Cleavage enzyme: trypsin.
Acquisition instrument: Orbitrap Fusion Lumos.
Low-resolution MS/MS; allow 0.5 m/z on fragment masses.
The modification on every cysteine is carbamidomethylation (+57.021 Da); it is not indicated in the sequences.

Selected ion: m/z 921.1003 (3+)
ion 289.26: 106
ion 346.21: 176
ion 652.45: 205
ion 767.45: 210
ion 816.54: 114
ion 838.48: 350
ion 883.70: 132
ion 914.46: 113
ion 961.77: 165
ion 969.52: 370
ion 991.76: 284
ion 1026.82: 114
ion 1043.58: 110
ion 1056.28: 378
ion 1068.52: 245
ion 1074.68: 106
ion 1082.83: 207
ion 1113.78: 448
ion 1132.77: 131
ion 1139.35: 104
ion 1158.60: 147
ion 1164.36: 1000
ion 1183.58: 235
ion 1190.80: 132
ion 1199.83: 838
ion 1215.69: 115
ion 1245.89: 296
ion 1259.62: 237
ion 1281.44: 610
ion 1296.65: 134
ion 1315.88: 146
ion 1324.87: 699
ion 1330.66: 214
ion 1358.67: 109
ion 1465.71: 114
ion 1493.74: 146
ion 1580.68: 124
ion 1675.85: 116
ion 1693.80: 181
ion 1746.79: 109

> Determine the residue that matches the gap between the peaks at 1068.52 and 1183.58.
The residue mass of aspartate (D) is 115.03, which matches the gap of 115.06.

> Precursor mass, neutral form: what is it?
Neutral mass: 2760.279 Da; formula: (m/z − 1.00728) × 3.

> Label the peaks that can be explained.
- y3, 289.26
- b3-18, 346.21
- y6, 652.45
- y7, 767.45
- y8, 838.48
- y16^2 or y24^3, 883.70
- y9, 969.52
- y18^2, 991.76
- y19^2, 1056.28
- y10, 1068.52
- y20^2, 1113.78
- y21^2, 1164.36
- y11, 1183.58
- y22-18^2, 1190.80
- y22^2, 1199.83
- y23^2, 1281.44
- y12, 1296.65
- y24-18^2, 1315.88
- y24^2, 1324.87
- b13, 1465.71
- b15-18, 1675.85
- b15, 1693.80

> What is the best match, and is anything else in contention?
ISYATDESELREALDVMADAYEAAK (prob. 0.99)

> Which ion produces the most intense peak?
The signal at m/z 1164.36 corresponds to y21^2, namely the last 21 residues (TDESELREALDVMADAYEAAK), charge 2+.

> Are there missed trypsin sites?
Uncut after R11; total 1.